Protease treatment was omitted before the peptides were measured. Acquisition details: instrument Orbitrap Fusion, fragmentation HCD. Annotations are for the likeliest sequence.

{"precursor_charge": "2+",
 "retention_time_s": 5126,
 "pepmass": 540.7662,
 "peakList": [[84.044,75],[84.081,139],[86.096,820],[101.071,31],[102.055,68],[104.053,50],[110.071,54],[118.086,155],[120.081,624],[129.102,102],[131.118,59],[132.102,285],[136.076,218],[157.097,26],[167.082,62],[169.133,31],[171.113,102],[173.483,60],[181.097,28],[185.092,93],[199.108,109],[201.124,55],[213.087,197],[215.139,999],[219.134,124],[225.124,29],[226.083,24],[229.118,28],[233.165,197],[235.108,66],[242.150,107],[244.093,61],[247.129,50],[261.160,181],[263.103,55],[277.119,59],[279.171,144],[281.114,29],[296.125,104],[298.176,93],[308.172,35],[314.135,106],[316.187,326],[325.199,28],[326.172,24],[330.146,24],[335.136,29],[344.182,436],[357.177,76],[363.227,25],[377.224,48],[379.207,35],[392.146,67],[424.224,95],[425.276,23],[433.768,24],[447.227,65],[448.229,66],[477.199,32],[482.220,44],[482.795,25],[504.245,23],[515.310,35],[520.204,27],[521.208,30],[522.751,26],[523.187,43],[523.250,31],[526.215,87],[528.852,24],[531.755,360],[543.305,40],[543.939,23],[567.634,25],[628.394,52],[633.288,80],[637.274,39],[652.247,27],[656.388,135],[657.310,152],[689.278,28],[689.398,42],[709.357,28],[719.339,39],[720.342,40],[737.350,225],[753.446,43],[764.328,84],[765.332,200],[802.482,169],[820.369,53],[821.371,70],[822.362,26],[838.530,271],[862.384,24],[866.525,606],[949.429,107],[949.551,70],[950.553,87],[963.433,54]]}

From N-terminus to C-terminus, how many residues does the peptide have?
Peptide length = 9 residues.

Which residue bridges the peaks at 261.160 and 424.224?
The gap comes to 163.064. The residue that fits is tyrosine (Y), residue mass 163.063.

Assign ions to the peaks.
imm. E-H2O at 84.044, imm. L/I at 86.096, imm. E at 102.055, imm. F at 120.081, y1 at 132.102, imm. Y at 136.076, y2-H2O at 229.118, a2 at 233.165, y2 at 247.129, b2 at 261.160, internal-PSE-H2O at 296.125, internal-PSE at 314.135, y3-H2O at 326.172, y3 at 344.182, b3 at 424.224, internal-YPSE at 477.199, internal-PSEPD at 526.215, y6 at 657.310, a6 at 709.357, b6-H2O at 719.339, b6 at 737.350, y7 at 820.369, b8 at 949.429

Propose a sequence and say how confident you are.
FLYPSEPDL, 99%
Looks chimeric with: IQDFEMPTV (2+, m/z 540.26): y1 at 118.086, y2 at 219.134, b2 at 242.150, y3 at 316.187, b3 at 357.177, y4 at 447.227, b4 at 504.245, b5 at 633.288, b6 at 764.328